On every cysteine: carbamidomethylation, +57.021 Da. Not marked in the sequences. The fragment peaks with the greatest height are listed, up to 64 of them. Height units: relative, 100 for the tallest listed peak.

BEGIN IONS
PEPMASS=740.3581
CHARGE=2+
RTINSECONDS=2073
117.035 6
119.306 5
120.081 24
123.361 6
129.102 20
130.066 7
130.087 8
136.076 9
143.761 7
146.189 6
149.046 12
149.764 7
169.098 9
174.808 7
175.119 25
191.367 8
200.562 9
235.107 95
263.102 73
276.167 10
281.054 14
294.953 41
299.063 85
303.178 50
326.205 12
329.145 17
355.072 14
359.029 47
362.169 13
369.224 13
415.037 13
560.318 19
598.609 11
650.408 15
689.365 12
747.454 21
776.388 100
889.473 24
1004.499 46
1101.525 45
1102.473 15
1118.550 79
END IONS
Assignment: DFVNDISEKEQR (99%)
Modified residues: none
Theoretical neutral mass: 1478.7001 Da
Precursor error: +1.0 ppm
Backbone bonds with an ion: 9 of 11
From protein: Hematopoietic lineage cell-specific protein (HCLS1, P14317)
Neutral mass: 1478.702 Da
Labelled peaks:
ion	m/z
y1	175.119
y2	303.178
y4	560.318
y5	689.365
y6	776.388
y7	889.473
y8	1004.499
y9	1118.550
b2	263.102
b3	362.169
y9-NH3	1101.525
a2	235.107
int(VND)	329.145
imm. F	120.081

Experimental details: This one is from Homo sapiens. For these spectra the fragmentation method was HCD.